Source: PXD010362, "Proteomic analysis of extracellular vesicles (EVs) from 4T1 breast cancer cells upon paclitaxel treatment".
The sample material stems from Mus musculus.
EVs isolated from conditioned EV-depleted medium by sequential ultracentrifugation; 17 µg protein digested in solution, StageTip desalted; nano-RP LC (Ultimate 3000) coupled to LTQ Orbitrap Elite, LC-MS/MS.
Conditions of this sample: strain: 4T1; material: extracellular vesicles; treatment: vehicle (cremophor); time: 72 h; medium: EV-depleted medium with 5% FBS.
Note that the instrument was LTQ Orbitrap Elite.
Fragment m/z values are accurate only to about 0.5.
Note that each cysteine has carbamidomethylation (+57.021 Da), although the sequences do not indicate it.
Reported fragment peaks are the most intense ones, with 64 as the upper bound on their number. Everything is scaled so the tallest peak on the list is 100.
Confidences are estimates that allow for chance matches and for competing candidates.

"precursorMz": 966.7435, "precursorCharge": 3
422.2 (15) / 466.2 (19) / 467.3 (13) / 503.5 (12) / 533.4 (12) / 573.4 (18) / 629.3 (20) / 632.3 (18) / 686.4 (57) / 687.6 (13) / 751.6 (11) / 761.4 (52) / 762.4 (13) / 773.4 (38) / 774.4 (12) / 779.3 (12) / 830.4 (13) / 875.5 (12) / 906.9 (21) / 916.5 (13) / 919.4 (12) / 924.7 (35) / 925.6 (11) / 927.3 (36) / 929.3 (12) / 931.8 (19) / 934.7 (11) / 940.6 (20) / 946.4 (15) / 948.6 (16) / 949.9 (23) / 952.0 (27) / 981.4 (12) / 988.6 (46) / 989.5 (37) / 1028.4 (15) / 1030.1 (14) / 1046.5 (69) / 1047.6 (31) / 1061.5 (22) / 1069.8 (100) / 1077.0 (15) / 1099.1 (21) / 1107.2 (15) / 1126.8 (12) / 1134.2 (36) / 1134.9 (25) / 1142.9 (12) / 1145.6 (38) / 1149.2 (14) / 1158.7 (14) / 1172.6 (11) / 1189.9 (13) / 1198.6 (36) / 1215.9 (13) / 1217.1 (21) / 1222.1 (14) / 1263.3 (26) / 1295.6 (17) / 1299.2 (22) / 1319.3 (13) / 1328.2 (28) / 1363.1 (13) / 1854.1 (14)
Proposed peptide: [Ammonia-loss]-QVYEEEYGSNLEDDVVGDTSGYYQR
How sure: 0.99
Close rivals: nothing close
PTMs: ammonia loss on the N-terminus | Protein: Annexin A5 (Anxa5, P48036) | Protein's organism: Mus musculus | Residues the ladder does not order: Q1-Y3, Y7-G8, S9-L11, E12-V15, D18-T19, Y23-R25
Labelled peaks:
422.2 (15) n/a / 466.2 (19) y3 / 467.3 (13) n/a / 503.5 (12) n/a / 533.4 (12) n/a / 573.4 (18) y10(2+) / 629.3 (20) y4 / 632.3 (18) b5 / 686.4 (57) y5 / 687.6 (13) y5 13C / 751.6 (11) n/a / 761.4 (52) b6 / 762.4 (13) b6 13C / 773.4 (38) y6 / 774.4 (12) y6 13C / 779.3 (12) n/a / 830.4 (13) n/a / 875.5 (12) n/a / 906.9 (21) n/a / 916.5 (13) n/a / 919.4 (12) n/a / 924.7 (35) n/a / 925.6 (11) n/a / 927.3 (36) b16(2+) / 929.3 (12) n/a / 931.8 (19) n/a / 934.7 (11) n/a / 940.6 (20) n/a / 946.4 (15) b17-H2O(2+) / 948.6 (16) n/a / 949.9 (23) n/a / 952.0 (27) n/a / 981.4 (12) b8 / 988.6 (46) n/a / 989.5 (37) y8 / 1028.4 (15) y9-H2O / 1030.1 (14) n/a / 1046.5 (69) y9 / 1047.6 (31) y9 13C / 1061.5 (22) n/a / 1069.8 (100) y19(2+) / 1077.0 (15) n/a / 1099.1 (21) n/a / 1107.2 (15) b20(2+) / 1126.8 (12) n/a / 1134.2 (36) y20(2+) / 1134.9 (25) n/a / 1142.9 (12) n/a / 1145.6 (38) y10 / 1149.2 (14) n/a / 1158.7 (14) n/a / 1172.6 (11) n/a / 1189.9 (13) n/a / 1198.6 (36) y21(2+) / 1215.9 (13) n/a / 1217.1 (21) b22(2+) / 1222.1 (14) n/a / 1263.3 (26) y22(2+) / 1295.6 (17) b11 / 1299.2 (22) n/a / 1319.3 (13) n/a / 1328.2 (28) n/a / 1363.1 (13) n/a / 1854.1 (14) n/a